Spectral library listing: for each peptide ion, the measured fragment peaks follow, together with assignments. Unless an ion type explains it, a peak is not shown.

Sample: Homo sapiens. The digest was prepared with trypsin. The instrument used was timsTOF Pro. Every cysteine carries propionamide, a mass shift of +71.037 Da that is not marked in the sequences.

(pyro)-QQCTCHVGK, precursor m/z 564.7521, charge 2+
440.265	46	y4
556.239	34	prec-17^2
614.309	75	y5
715.360	100	y6
889.403	65	y7
925.363	16	b7
How sure: almost certain

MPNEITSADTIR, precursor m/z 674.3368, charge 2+
454.226	9	PNEI internal
472.184	18	b4
645.313	7	y6-17
662.345	26	y6
745.395	5	y7-18
763.398	86	y7
876.478	44	y8
1005.523	17	y9
1119.564	20	y10
1216.622	47	y11
1347.664	100	prec
How sure: almost certain

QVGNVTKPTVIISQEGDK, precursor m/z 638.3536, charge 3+
298.178	11	PTV internal
382.175	10	b4-17
388.694	7	y7^2
426.271	6	VTKP internal
448.204	10	y4
481.244	16	b5-17
559.239	10	y5-17
576.262	17	y5
581.302	6	b6-18
582.291	15	b6-17
593.825	8	y11^2
594.323	10	y11^2 iso1
645.288	6	y6-18
663.295	100	y6
708.392	8	y13^2
709.399	18	b7-18
758.362	9	y7-18
776.380	89	y7
889.465	55	y8
908.478	11	b9-17
988.524	10	y9
1007.553	7	b10-17
1008.552	7	b10-17 iso1
1089.583	9	y10
1120.640	13	b11-17
1186.631	44	y11
1514.848	10	y14
1685.908	56	y16
1784.972	11	y17
How sure: almost certain

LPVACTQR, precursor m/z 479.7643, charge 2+
404.229	11	y3
578.274	18	y4
649.310	100	y5
748.377	62	y6
845.429	59	y7
How sure: almost certain